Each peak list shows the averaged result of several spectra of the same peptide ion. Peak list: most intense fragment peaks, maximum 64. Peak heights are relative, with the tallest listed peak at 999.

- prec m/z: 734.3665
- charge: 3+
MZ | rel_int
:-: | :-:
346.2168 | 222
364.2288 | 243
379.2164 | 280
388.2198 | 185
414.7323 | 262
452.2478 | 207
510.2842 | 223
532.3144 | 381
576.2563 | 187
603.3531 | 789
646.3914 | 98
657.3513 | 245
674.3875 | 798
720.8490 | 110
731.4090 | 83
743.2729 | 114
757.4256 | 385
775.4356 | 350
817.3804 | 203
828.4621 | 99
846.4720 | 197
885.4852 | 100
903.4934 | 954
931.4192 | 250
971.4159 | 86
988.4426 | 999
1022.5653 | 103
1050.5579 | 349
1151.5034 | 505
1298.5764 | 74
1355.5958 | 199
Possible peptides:
1. HLLPAAATAGFYGNC[+57.0215]FYTVK: very high
Modified residues: carbamidomethylation on C15 | Theoretical neutral mass: 2200.0775 Da | Cleavages seen: 13 of 19
Ions assigned:
| m/z | ion |
|---|---|
| 510.2842 | y4 |
| 657.3513 | y5 +F |
| 817.3804 | y6 +C[+57.0215] |
| 931.4192 | y7 +N |
| 988.4426 | y8 +G |
| 1151.5034 | y9 +Y |
| 576.2563 | y9++ |
| 1298.5764 | y10 +F |
| 1355.5958 | y11 +G |
| 364.2288 | b3 +HLL |
| 532.3144 | b5 +PA |
| 603.3531 | b6 +A |
| 674.3875 | b7 +A |
| 775.4356 | b8 +T |
| 388.2198 | b8++ |
| 846.4720 | b9 +A |
| 903.4934 | b10 +G |
| 452.2478 | b10++ |
| 1050.5579 | b11 +F |
| 971.4159 | y8-NH3 |
| 346.2168 | b3-H2O |
| 757.4256 | b8-H2O |
| 379.2164 | b8-H2O++ |
| 828.4621 | b9-H2O |
| 414.7323 | b9-H2O++ |
| 885.4852 | b10-H2O |
| 646.3914 | a7 |
| 1022.5653 | a11 |

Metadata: The sample was prepared from Zea mays. The data were collected using CID fragmentation.